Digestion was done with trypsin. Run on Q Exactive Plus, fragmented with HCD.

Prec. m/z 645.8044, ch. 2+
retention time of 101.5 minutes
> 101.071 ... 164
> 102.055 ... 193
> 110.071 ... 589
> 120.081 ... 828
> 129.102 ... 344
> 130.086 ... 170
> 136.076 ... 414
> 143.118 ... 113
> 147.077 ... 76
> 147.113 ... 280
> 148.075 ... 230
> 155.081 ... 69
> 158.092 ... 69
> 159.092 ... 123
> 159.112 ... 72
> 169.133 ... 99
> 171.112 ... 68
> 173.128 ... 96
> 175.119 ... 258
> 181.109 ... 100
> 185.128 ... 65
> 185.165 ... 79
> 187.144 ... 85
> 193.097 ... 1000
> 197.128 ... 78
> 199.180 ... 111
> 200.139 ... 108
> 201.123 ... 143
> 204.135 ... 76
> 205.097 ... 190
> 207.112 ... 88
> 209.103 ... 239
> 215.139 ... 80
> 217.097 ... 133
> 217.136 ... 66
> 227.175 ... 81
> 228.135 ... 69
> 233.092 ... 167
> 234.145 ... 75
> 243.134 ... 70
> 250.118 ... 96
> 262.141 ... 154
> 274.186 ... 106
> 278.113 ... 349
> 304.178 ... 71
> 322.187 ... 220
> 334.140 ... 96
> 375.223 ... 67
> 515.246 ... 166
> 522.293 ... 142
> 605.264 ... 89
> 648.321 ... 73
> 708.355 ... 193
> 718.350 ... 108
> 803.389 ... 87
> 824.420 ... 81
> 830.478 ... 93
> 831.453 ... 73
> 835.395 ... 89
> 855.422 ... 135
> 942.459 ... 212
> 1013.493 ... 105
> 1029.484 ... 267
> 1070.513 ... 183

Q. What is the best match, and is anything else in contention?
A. (+57.02)-YGASFGEFIDK 0.85

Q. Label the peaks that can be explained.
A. 102.06 Imm-E; 120.08 Imm-F; 129.10 y1-H2O; 130.09 y1-NH3; 136.08 Imm-Y; 147.11 y1; 193.10 a1; 205.10 FG internal; 250.12 a2; 262.14 y2; 278.11 b2; 334.14 FGE internal; 375.22 y3; 522.29 y4; 708.36 y6; 855.42 y7; 942.46 y8; 1013.49 y9; 1070.51 y10

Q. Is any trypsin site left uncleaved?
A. The peptide contains none.

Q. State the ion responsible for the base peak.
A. The peak at m/z 193.097 is a1: the first residue (Y), charge 1+, minus CO.

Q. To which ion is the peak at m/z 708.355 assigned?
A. The peak at m/z 708.355 belongs to y6, i.e. the last 6 residues (GEFIDK), charge 1+.

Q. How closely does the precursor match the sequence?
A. The error is +1.1 ppm, given a calculated m/z of 645.8037.